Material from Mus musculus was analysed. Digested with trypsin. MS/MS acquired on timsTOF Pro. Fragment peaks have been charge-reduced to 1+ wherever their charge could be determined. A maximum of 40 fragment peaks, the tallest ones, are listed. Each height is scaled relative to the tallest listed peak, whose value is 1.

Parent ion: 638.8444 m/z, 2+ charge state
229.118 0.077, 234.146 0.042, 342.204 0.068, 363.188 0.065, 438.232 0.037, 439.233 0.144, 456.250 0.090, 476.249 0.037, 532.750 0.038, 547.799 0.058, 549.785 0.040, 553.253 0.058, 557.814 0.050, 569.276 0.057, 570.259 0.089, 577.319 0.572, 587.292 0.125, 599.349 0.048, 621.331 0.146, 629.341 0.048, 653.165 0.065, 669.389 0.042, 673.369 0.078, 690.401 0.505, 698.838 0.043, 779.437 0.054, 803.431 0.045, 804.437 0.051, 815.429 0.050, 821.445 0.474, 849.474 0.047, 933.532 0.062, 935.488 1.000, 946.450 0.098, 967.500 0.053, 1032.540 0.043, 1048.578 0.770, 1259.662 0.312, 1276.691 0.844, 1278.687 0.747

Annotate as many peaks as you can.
[(234.146, "y2 +SK"), (363.188, "y3 +E"), (577.319, "y4 +K(+86.04)"), (690.401, "y5 +L"), (821.445, "y6 +M"), (935.488, "y7 +N"), (1048.578, "y8 +L"), (229.118, "b2 +EV"), (342.204, "b3 +L"), (456.250, "b4 +N"), (587.292, "b5 +M"), (673.369, "y5-NH3"), (803.431, "y6-H2O"), (438.232, "b4-H2O"), (569.276, "b5-H2O"), (570.259, "b5-NH3"), (1276.691, "p")]

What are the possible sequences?
EVLNMLK(+86.04)ESK (prob. 0.90)

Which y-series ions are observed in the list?
y2, y3, y4, y5, y6, y7 and y8.